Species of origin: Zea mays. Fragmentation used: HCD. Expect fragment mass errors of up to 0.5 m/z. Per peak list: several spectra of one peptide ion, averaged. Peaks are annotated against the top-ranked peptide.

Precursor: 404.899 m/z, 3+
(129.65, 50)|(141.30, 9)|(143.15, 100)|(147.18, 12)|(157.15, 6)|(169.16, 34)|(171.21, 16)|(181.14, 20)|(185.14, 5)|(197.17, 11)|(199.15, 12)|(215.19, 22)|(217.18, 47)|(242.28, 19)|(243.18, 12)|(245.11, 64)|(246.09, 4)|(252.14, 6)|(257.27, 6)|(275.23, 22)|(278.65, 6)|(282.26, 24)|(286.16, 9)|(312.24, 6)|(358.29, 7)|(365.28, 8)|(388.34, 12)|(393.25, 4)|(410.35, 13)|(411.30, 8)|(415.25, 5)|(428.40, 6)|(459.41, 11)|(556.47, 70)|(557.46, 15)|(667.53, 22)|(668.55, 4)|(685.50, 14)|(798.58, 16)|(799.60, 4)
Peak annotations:
143.15	a2
147.18	y1
171.21	b2
257.27	y2-H2O
275.23	y2
278.65	y5++
286.16	b3
388.34	y3
415.25	b4
459.41	y4
556.47	y5
557.46	y5 iso1
685.50	y6
798.58	y7
799.60	y7 iso1
Ranked matches:
1. AVDEIEPALKK (99%)
PTMs: none | Molecular formula: C54H93N13O18 | Calculated mass: 1211.6762 Da | Intensity explained: 43% | Bond coverage: 9 of 10 | Stretches of unproven order: A1-V2